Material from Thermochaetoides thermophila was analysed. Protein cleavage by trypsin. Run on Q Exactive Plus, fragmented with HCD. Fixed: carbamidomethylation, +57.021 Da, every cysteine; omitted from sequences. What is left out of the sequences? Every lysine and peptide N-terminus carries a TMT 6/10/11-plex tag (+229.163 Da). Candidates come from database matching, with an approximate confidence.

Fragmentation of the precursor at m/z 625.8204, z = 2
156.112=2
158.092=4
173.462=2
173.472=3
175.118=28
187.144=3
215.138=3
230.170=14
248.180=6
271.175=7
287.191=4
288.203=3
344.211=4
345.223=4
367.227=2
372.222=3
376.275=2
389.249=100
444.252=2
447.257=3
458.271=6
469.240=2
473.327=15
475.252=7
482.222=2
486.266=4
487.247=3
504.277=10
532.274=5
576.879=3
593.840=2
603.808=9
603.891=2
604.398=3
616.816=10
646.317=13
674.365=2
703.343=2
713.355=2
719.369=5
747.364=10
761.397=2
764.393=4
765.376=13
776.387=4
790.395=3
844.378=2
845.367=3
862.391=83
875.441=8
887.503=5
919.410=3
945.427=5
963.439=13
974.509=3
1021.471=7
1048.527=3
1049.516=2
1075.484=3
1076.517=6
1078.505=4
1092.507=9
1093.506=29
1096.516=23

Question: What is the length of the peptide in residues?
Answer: 10 amino acid residues.

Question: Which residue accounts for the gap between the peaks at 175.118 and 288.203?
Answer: It works out to 113.085, which fits leucine or isoleucine (L/I) (residue mass 113.084).

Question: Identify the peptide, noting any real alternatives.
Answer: GGMGNTN(+0.98)TLR (near certain)

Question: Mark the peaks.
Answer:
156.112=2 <none>
158.092=4 <y1-17>
173.462=2 <none>
173.472=3 <none>
175.118=28 <y1>
187.144=3 <internal TL-28>
215.138=3 <internal TL>
230.170=14 <whole tag>
248.180=6 <none>
271.175=7 <y2-17>
287.191=4 <b1>
288.203=3 <y2>
344.211=4 <b2>
345.223=4 <none>
367.227=2 <none>
372.222=3 <y3-17>
376.275=2 <none>
389.249=100 <y3>
444.252=2 <none>
447.257=3 <a3>
458.271=6 <none>
469.240=2 <none>
473.327=15 <none>
475.252=7 <b3>
482.222=2 <none>
486.266=4 <y4-18>
487.247=3 <y4-17>
504.277=10 <y4>
532.274=5 <b4>
576.879=3 <none>
593.840=2 <none>
603.808=9 <none>
603.891=2 <none>
604.398=3 <none>
616.816=10 <precursor-18^2>
646.317=13 <b5>
674.365=2 <none>
703.343=2 <none>
713.355=2 <none>
719.369=5 <y6>
747.364=10 <b6>
761.397=2 <none>
764.393=4 <none>
765.376=13 <none>
776.387=4 <y7>
790.395=3 <none>
844.378=2 <b7-18>
845.367=3 <b7-17>
862.391=83 <b7>
875.441=8 <none>
887.503=5 <none>
919.410=3 <none>
945.427=5 <b8-18>
963.439=13 <b8>
974.509=3 <none>
1021.471=7 <none>
1048.527=3 <a9>
1049.516=2 <none>
1075.484=3 <none>
1076.517=6 <b9>
1078.505=4 <none>
1092.507=9 <none>
1093.506=29 <none>
1096.516=23 <none>

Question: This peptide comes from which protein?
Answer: Pyruvate kinase (CTHT_0017880, G0S2N6, Chaetomium thermophilum), residues 504 to 513.

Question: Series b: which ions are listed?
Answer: b1, b2, b3, b4, b5, b6, b7, b8 and b9.